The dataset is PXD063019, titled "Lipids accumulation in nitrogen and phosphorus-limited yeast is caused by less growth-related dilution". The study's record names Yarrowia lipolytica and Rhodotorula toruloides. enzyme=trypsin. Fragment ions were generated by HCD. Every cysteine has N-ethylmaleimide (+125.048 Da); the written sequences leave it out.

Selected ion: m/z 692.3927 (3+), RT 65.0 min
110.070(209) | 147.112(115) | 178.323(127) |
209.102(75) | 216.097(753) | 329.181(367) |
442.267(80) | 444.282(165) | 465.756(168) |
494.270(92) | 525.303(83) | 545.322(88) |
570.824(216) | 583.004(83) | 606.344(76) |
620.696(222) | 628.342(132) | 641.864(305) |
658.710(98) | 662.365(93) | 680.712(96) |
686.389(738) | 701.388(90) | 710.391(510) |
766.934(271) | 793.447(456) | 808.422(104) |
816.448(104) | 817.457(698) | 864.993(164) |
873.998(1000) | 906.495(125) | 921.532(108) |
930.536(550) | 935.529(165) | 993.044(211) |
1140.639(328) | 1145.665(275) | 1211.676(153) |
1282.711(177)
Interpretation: TNILTLHAAPLHTFTPTVK
ID confidence: very high
Runners-up: none in contention
PTMs: none
Calculated monoisotopic mass: 2074.1575 Da
Mass error: -0.6 ppm
Intensity explained: 91%
Bond coverage: 14 of 18
Matched peaks: H immonium (110.07) | y1 (147.11) | int HA (209.10) | b2 (216.10) | b3 (329.18) | b4 (442.27) | y4 (444.28) | y8^2+ (465.76) | b5-H2O (525.30) | y5 (545.32) | y10^2+ (570.82) | y16^3+ (583.00) | y11^2+ (606.34) | y17^3+ (620.70) | b12^2+ (641.86) | y18^3+ (658.71) | precursor-H2O^3+ (686.39) | y13-H2O^2+ (701.39) | y13^2+ (710.39) | y14^2+ (766.93) | b7 (793.45) | b15^2+ (816.45) | y15^2+ (817.46) | y16-H2O^2+ (864.99) | y16^2+ (874.00) | b17-H2O^2+ (906.50) | y17-H2O^2+ (921.53) | y17^2+ (930.54) | b9 (935.53) | y10 (1140.64) | b11 (1145.67) | y11 (1211.68) | b12 (1282.71)